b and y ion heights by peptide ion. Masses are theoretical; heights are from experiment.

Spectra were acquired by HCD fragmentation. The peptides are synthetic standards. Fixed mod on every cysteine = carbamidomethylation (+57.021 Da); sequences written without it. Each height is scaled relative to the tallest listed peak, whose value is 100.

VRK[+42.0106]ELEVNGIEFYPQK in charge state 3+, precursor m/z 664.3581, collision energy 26
147.113(18) (y1),
372.224(67) (y3),
399.229(18) (b6 2+),
448.764(12) (b7 2+),
505.785(6) (b8 2+),
534.296(33) (b9 2+),
535.287(28) (y4),
555.325(15) (b4),
655.359(22) (b11 2+),
668.409(19) (b5),
682.356(38) (y5),
797.452(78) (b6),
811.398(100) (y6),
896.520(32) (b7),
924.483(17) (y7),
981.504(30) (y8),
1010.563(10) (b8),
1067.584(41) (b9),
1095.547(29) (y9)

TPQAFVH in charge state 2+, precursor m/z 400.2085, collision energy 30
156.077(96) (y1),
199.108(11) (b2),
237.129(3) (y4 2+),
255.145(22) (y2),
349.685(100) (y6 2+),
402.214(13) (y3),
473.251(35) (y4),
545.272(2) (b5),
601.309(22) (y5),
698.362(7) (y6)

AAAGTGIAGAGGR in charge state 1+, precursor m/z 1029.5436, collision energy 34
143.081(3) (b2),
175.119(100) (y1),
214.119(6) (b3),
232.140(13) (y2),
271.140(17) (b4),
289.162(30) (y3),
360.199(27) (y4),
372.188(13) (b5),
417.220(59) (y5),
429.209(70) (b6),
488.258(45) (y6),
542.293(48) (b7),
601.342(18) (y7),
613.330(28) (b8),
658.363(37) (y8),
670.352(23) (b9),
741.389(25) (b10),
759.411(15) (y9),
798.410(6) (b11),
816.432(18) (y10),
855.432(5) (b12),
887.469(21) (y11),
958.506(7) (y12)

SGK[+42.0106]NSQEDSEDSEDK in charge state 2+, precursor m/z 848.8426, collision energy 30
145.061(3) (b2),
147.113(10) (y1),
262.140(22) (y2),
315.166(100) (b3),
391.182(7) (y3),
429.209(21) (b4),
478.214(30) (y4),
516.241(12) (b5),
593.241(24) (y5),
644.300(7) (b6),
722.284(11) (y6),
773.342(3) (b7),
776.816(10) (y13 2+),
805.327(2) (y14 2+),
809.316(33) (y7),
924.343(41) (y8),
1053.385(47) (y9),
1181.444(21) (y10),
1268.476(54) (y11),
1382.519(52) (y12)

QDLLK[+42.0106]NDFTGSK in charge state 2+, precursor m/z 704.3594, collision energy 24
147.113(9) (y1),
234.145(5) (y2),
244.093(27) (b2),
291.166(17) (y3),
357.177(35) (b3),
392.214(15) (y4),
469.733(11) (y8 2+),
470.261(26) (b4),
526.275(30) (y9 2+),
539.282(12) (y5),
582.817(15) (y10 2+),
640.366(9) (b5),
654.309(18) (y6),
768.352(99) (y7),
869.436(2) (b7),
938.458(100) (y8),
1051.542(45) (y9),
1117.552(2) (b9),
1164.626(32) (y10),
1279.653(7) (y11)

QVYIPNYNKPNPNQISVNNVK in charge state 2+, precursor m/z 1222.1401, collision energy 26
228.134(12) (b2),
391.198(53) (b3),
474.267(12) (y4),
504.282(24) (b4),
660.367(18) (y6),
970.503(100) (y17 2+),
1027.045(18) (y18 2+),
1108.577(24) (y19 2+),
1112.606(12) (y10),
1120.579(6) (b9),
1323.702(35) (y12),
1939.998(41) (y17)

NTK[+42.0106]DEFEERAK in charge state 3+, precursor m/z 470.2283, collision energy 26
147.113(5) (y1),
187.629(3) (y3 2+),
216.098(10) (b2),
218.150(1) (y2),
252.150(8) (y4 2+),
316.672(4) (y5 2+),
374.251(7) (y3),
386.203(4) (b3),
390.206(16) (y6 2+),
454.727(13) (y7 2+),
501.230(3) (b4),
503.294(21) (y4),
512.241(59) (y8 2+),
597.293(100) (y9 2+),
630.273(5) (b5),
631.786(4) (b10 2+),
632.336(25) (y5),
647.817(49) (y10 2+),
779.405(11) (y6),
908.447(7) (y7),
1023.474(10) (y8)

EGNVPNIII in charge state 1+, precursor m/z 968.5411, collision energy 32
187.071(5) (b2),
245.186(6) (y2),
301.114(86) (b3),
358.270(4) (y3),
400.183(35) (b4),
472.313(2) (y4),
497.235(8) (b5),
569.366(100) (y5),
611.278(10) (b6),
668.434(5) (y6),
724.362(47) (b7),
837.446(17) (b8)

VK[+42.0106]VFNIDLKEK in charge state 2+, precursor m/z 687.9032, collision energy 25
147.113(6) (y1),
270.181(88) (b2),
276.155(8) (y2),
369.250(37) (b3),
404.250(7) (y3),
516.318(5) (b4),
517.334(14) (y4),
553.316(3) (y9 2+),
614.850(3) (b10 2+),
630.361(3) (b5),
632.361(10) (y5),
638.369(38) (y10 2+),
743.445(7) (b6),
745.445(8) (y6),
858.472(4) (b7),
859.488(17) (y7),
971.556(3) (b8),
1006.557(68) (y8),
1105.625(100) (y9),
1228.694(4) (b10),
1275.731(2) (y10)